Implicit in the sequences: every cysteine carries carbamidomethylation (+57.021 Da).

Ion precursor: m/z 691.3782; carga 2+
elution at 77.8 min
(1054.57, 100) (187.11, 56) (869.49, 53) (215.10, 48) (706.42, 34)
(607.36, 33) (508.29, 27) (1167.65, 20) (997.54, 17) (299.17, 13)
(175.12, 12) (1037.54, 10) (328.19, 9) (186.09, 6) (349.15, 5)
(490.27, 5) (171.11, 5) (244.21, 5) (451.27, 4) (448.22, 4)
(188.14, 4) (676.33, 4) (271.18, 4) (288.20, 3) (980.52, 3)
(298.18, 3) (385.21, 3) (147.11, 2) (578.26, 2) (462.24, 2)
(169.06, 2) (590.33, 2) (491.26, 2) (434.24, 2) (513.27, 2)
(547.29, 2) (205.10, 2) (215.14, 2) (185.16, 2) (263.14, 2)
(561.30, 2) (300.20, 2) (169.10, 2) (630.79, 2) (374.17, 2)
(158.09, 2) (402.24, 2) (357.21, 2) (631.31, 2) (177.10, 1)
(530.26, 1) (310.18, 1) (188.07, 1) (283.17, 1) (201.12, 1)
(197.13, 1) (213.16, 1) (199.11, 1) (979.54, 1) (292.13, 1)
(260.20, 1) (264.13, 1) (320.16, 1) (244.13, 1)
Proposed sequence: DVIGQYVVGYLR (very high, 99%)
Mods: none
Calculated mass: 1380.7402 Da
Precursor mass error: +1.2 ppm
Intensity explained: 90%
Cleavages seen: 10 of 11
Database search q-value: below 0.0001
Protein match: Coatomer alpha subunit, putative (EHI_088090, A0A8U0WPY0)
Neutral mass: 1380.742 Da
Order taken from the database: D1-V2
Ions assigned: 158.09 [y1-NH3], 171.11 [int. IG], 175.12 [y1], 185.16 [int. VI-CO], 186.09 [int. GQ], 187.11 [a2], 213.16 [int. VI], 215.10 [b2], 263.14 [int. YV], 264.13 [int. QY-CO], 271.18 [y2-NH3], 288.20 [y2], 292.13 [int. QY], 299.17 [int. IGQ], 310.18 [b3-H2O], 320.16 [int. VGY], 328.19 [b3], 349.15 [int. GQY], 357.21 [a4], 385.21 [b4], 434.24 [y3-NH3], 448.22 [int. GQYV], 451.27 [y3], 462.24 [int. IGQY], 491.26 [y4-NH3], 508.29 [y4], 513.27 [b5], 590.33 [y5-NH3], 607.36 [y5], 676.33 [b6], 706.42 [y6], 869.49 [y7], 980.52 [y8-NH3], 997.54 [y8], 1037.54 [y9-NH3], 1054.57 [y9], 1167.65 [y10]

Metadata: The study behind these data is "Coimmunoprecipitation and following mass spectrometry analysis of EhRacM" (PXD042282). The sample is from Entamoeba histolytica HM-1:IMSS. Experimental condition: strain: HM-1:IMSS; material: trophozoites; genotype: HA-EhRacM overexpression; treatment: DSP crosslinking; medium: BIS medium; extract: anti-HA co-immunoprecipitation eluate. The digesting enzyme was trypsin. The measurements were made on Orbitrap Fusion Lumos.